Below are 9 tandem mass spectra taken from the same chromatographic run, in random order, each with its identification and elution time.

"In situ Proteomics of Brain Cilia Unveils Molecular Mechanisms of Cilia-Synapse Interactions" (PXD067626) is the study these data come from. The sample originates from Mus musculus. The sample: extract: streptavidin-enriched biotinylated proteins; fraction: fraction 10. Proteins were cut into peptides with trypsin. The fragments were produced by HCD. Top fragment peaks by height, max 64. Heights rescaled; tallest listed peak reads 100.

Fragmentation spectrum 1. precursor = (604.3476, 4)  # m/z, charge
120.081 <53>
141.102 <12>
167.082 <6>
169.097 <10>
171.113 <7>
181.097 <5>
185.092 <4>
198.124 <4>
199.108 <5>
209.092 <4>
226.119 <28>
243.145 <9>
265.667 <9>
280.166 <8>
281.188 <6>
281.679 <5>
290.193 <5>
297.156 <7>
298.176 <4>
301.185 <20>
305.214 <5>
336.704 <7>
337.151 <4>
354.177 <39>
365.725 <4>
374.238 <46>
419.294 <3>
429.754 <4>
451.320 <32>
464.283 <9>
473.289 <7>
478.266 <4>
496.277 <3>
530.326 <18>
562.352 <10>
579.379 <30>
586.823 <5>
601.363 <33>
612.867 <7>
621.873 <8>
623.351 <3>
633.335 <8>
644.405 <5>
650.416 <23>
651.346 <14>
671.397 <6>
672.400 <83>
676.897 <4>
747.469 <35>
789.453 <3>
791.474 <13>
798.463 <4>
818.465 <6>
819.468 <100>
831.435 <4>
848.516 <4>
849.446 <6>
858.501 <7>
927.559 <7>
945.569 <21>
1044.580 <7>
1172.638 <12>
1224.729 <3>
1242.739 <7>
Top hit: (+304.21)-PQAAFPQQPSLPTPAQK(+304.21)
Conf.: secure, 99%
Other contenders: none in contention
Fragment matches:
ion	m/z
y1	451.320
y2	579.379
y2²⁺	290.193
y3	650.416
y4	747.469
y4²⁺	374.238
y5	848.516
y6	945.569
y6²⁺	473.289
y9	1242.739
y9²⁺	621.873
y12²⁺	798.463
b2	530.326
b3	601.363
b4	672.400
b5	819.468
b7	1044.580
b8	1172.638
y2-NH3	562.352
y2-NH3²⁺	281.679
y4-NH3²⁺	365.725
y6-H2O	927.559
y6-H2O²⁺	464.283
y9-H2O	1224.729
y9-H2O²⁺	612.867
y10-H2O²⁺	676.897
y12-H2O²⁺	789.453
a4	644.405
a5	791.474
internal PA-CO	141.102
internal PS-H2O	167.082
internal PA	169.097
internal PT-CO	171.113
internal PT-H2O	181.097
internal PS	185.092
internal PQ-CO	198.124
internal PT	199.108
internal PQ	226.119
internal PSL-H2O	280.166
internal PAQ	297.156
internal PSL	298.176
internal PQQ	354.177
internal PSLPT	496.277
internal PQQPSL	651.346
imm. F	120.081
tag ion	305.214
RT: 65.8 min

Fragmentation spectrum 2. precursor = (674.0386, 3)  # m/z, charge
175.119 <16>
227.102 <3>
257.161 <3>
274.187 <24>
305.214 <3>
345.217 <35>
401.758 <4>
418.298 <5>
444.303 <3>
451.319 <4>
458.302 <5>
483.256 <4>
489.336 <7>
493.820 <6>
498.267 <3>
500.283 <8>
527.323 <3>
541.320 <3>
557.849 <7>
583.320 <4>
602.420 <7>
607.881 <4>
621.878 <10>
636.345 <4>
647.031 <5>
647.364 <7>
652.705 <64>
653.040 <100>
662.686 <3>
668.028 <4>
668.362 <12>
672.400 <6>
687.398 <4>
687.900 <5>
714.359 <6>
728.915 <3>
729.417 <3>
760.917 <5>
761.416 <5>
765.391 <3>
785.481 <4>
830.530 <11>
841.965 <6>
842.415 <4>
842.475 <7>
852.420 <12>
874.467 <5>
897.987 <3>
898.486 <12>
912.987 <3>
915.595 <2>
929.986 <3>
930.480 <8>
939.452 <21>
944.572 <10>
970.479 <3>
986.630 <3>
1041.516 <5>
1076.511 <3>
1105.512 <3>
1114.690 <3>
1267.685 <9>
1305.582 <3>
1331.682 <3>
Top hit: (+304.21)-RLDLIAQQMM(+15.99)PEVR
Conf.: probable, 90%
Other contenders: (+304.21)-RLDLIAQQM(+15.99)MPEVR [outside chance, 10%]
The peaks do not settle the modification site.
Fragment matches, taking the likeliest candidate:
ion	m/z
y1	175.119
y2	274.187
y4	500.283
y9	1105.512
y11	1331.682
b3²⁺	345.217
b4²⁺	401.758
b5	915.595
b5²⁺	458.302
b6	986.630
b6²⁺	493.820
b7	1114.690
b7²⁺	557.849
b8²⁺	621.878
b9²⁺	687.398
b10²⁺	760.917
y2-NH3	257.161
y4-NH3	483.256
y5-CH4SO	583.320
y6-CH4SO	714.359
y7-CH4SO	842.415
y8-CH4SO	970.479
y9-CH4SO	1041.516
y11-CH4SO	1267.685
b3-NH3	672.400
b4-NH3	785.481
precursor-CH4SO³⁺	652.705
precursor-H2O³⁺	668.028
precursor-NH3³⁺	668.362
tag ion	305.214
precursor-CH4SO³⁺ iso1	653.040
b9²⁺ iso1	687.900
b10²⁺ iso1	761.416
RT: 67.5 min

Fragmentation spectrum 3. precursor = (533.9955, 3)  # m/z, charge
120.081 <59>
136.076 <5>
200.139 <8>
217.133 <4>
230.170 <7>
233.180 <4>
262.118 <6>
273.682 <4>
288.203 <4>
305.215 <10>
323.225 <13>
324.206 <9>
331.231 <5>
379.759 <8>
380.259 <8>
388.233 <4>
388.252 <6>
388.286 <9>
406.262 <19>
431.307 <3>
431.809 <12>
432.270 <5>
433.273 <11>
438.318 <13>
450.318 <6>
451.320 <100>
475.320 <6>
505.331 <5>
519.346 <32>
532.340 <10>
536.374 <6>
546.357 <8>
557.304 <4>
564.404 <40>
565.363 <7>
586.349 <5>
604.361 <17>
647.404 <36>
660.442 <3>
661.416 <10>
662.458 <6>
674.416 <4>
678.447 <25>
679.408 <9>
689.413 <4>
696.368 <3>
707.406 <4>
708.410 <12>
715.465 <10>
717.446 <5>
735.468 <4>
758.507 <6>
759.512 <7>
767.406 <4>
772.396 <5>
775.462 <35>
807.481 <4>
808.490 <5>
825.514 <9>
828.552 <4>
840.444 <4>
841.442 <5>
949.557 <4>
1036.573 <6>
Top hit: (+304.21)-TLQQFNIK(+304.21)
Conf.: secure, 99%
Other contenders: none in contention
Fragment matches:
ion	m/z
y1	451.320
y2	564.404
y3	678.447
y4	825.514
b1	406.262
b2	519.346
b3	647.404
b4	775.462
b6	1036.573
y3-NH3	661.416
y4-NH3	808.490
internal FN	262.118
imm. F	120.081
tag ion	305.215
RT: 62.0 min

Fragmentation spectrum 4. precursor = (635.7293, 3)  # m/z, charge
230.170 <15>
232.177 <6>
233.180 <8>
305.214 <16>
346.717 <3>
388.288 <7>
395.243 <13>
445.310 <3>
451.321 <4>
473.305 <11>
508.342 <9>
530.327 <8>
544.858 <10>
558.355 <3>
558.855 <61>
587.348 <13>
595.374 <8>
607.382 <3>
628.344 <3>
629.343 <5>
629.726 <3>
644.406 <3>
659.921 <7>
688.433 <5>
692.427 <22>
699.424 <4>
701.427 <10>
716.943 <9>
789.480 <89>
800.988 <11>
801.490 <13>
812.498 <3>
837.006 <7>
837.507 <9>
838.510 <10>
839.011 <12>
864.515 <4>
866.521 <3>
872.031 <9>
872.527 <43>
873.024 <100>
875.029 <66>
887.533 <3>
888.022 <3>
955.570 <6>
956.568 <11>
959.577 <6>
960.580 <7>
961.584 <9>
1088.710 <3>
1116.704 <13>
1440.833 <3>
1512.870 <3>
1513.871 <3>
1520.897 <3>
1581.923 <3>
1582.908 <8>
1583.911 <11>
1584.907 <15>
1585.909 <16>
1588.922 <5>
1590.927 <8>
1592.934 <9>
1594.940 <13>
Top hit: (+304.21)-PAGGPK(+304.21)PPSGK(+304.21)
Conf.: secure, 99%
Other contenders: none in contention
Fragment matches:
ion	m/z
y1	451.321
y2	508.342
y3	595.374
y4	692.427
y4²⁺	346.717
y5	789.480
y5²⁺	395.243
y7²⁺	659.921
y8²⁺	688.433
y9²⁺	716.943
b2	473.305
b3	530.327
b4	587.348
b6	1116.704
b6²⁺	558.855
b7²⁺	607.382
b9²⁺	699.424
a2	445.310
a6	1088.710
precursor-H2O³⁺	629.726
internal GGPK(+304.21)	644.406
tag ion	305.214
RT: 28.4 min

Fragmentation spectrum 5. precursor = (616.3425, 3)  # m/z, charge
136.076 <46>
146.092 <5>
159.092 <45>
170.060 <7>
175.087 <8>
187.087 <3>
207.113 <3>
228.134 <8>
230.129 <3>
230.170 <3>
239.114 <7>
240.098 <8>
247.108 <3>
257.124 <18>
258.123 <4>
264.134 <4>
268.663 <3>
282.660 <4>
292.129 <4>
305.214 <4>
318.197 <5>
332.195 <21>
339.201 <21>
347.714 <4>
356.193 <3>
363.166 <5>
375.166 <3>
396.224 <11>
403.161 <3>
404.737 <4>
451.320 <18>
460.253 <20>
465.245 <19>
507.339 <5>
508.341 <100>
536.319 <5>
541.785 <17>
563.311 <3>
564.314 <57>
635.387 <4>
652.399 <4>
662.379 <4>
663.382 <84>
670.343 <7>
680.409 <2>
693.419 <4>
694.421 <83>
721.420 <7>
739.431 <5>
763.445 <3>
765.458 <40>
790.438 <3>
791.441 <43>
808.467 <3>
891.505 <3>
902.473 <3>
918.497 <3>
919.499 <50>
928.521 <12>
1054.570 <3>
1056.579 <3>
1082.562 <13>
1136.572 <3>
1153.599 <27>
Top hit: (+304.21)-C(+57.02)VVQQYAWGK(+304.21)
Conf.: secure, 99%
Other contenders: none in contention
Fragment matches:
ion	m/z
y1	451.320
y2	508.341
y3	694.421
y3²⁺	347.714
y4	765.458
y5	928.521
y6	1056.579
b1	465.245
b2	564.314
b3	663.382
b4	791.441
b5	919.499
b6	1082.562
b7	1153.599
y3-NH3²⁺	339.201
b5-NH3	902.473
b7-NH3	1136.572
a2	536.319
a3	635.387
a4	763.445
a5	891.505
a6	1054.570
internal VQ	228.134
internal AW-CO	230.129
internal QQ	257.124
internal AW	258.123
internal QY-CO	264.134
internal QY	292.129
internal VQQ	356.193
internal QYA	363.166
imm. Y	136.076
imm. W	159.092
tag ion	305.214
RT: 58.1 min

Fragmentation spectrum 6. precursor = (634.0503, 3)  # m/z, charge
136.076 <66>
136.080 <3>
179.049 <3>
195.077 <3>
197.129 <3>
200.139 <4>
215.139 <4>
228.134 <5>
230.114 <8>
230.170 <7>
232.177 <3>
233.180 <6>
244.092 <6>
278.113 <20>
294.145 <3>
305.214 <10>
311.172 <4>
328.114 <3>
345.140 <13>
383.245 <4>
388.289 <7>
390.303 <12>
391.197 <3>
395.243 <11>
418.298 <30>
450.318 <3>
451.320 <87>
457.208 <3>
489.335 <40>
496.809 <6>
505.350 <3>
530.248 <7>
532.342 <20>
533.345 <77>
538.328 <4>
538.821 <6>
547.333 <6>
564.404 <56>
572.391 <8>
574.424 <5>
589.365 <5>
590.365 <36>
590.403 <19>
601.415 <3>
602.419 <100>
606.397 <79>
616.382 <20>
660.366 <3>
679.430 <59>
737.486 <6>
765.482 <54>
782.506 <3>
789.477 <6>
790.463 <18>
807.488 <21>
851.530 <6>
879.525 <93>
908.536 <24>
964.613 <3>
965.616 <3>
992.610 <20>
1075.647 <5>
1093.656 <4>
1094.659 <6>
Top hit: (+304.21)-LALYNLTQDLK(+304.21)
Conf.: secure, 99%
Other contenders: none in contention
Fragment matches:
ion	m/z
y1	451.320
y2	564.404
y3	679.430
y4	807.488
y5	908.536
b1	418.298
b2	489.335
b3	602.419
b4	765.482
b5	879.525
b6	992.610
b7	1093.656
y4-H2O	789.477
y4-NH3	790.463
y4-H2O²⁺	395.243
b7-H2O	1075.647
a1	390.303
a3	574.424
a4	737.486
a5	851.530
a6	964.613
internal LT-H2O	197.129
internal NL-CO	200.139
internal LT	215.139
internal NL	228.134
internal TQ	230.114
internal QD	244.092
internal YN	278.113
internal TQD	345.140
internal LYN	391.197
imm. Y	136.076
tag ion	305.214
a6 iso1	965.616
b7 iso1	1094.659
RT: 78.4 min

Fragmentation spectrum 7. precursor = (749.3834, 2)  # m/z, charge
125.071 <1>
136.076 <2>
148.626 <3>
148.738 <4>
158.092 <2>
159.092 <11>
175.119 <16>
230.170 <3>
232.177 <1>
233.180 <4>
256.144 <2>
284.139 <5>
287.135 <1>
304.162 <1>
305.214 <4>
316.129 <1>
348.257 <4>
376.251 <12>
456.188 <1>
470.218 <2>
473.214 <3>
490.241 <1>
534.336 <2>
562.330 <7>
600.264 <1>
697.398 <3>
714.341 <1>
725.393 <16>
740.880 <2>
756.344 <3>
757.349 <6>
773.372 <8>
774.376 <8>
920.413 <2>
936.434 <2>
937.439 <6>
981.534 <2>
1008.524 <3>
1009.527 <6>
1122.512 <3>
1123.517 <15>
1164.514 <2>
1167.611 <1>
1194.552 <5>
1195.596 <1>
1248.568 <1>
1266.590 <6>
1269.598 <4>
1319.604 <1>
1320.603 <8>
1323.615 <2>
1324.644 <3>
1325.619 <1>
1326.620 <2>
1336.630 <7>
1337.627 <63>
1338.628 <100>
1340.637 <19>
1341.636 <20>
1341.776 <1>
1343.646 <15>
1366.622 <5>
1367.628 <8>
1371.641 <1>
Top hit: (+304.21)-AWYPWWER
Conf.: secure, 99%
Other contenders: none in contention
Fragment matches:
ion	m/z
y1	175.119
y2	304.162
y3	490.241
y5	773.372
y6	936.434
y7	1122.512
b1	376.251
b2	562.330
b3	725.393
b5	1008.524
y1-NH3	158.092
y2-NH3	287.135
y3-NH3	473.214
y5-NH3	756.344
a1	348.257
a2	534.336
a3	697.398
internal PWW	470.218
imm. Y	136.076
imm. W	159.092
tag ion	305.214
RT: 74.4 min

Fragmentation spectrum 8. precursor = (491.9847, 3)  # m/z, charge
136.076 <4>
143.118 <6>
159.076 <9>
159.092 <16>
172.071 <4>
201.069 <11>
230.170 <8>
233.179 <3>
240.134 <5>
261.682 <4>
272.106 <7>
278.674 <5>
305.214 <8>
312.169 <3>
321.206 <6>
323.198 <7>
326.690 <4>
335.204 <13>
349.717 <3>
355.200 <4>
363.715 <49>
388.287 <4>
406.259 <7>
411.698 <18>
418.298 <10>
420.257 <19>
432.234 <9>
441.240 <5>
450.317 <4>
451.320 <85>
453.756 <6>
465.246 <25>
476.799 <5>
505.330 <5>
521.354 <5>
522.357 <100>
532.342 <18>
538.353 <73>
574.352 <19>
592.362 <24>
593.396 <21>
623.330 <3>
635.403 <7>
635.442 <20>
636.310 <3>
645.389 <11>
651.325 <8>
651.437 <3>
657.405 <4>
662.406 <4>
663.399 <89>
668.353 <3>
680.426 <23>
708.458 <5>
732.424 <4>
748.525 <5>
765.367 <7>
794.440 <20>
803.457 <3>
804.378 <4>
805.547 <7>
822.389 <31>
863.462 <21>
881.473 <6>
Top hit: (+304.21)-LNHGLLAK(+304.21)
Conf.: secure, 99%
Other contenders: none in contention
Fragment matches:
ion	m/z
y1	451.320
y2	522.357
y2²⁺	261.682
y3	635.442
y4	748.525
y5	805.547
b1	418.298
b2	532.342
b3²⁺	335.204
b4²⁺	363.715
b5²⁺	420.257
b6²⁺	476.799
y2-NH3	505.330
b3-NH3²⁺	326.690
b4-NH3²⁺	355.200
tag ion	305.214
RT: 42.3 min

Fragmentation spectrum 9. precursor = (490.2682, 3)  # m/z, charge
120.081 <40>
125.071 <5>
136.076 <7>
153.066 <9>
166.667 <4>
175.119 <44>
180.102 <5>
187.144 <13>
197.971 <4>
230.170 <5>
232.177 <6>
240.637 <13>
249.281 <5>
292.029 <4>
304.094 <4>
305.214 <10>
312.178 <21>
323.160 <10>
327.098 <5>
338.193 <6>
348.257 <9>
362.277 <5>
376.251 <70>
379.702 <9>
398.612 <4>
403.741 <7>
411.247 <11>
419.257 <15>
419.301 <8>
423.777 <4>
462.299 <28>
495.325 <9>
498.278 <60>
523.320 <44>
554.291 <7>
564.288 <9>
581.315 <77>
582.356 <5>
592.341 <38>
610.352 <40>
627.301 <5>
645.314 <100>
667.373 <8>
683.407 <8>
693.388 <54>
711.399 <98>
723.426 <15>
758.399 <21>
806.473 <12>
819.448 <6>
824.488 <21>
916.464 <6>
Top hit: (+304.21)-AFSTIM(+15.99)SVHR
Conf.: secure, 99%
Other contenders: none in contention
Fragment matches:
ion	m/z
y1	175.119
y2	312.178
y3	411.247
y4	498.278
y5	645.314
y5²⁺	323.160
y6	758.399
y6²⁺	379.702
b1	376.251
b2	523.320
b3	610.352
b4	711.399
b5	824.488
y4-H2O²⁺	240.637
y5-CH4SO	581.315
y5-H2O	627.301
b3-H2O	592.341
b4-H2O	693.388
b5-H2O	806.473
a1	348.257
a2	495.325
a3	582.356
a4	683.407
imm. F	120.081
tag ion	305.214
RT: 35.2 min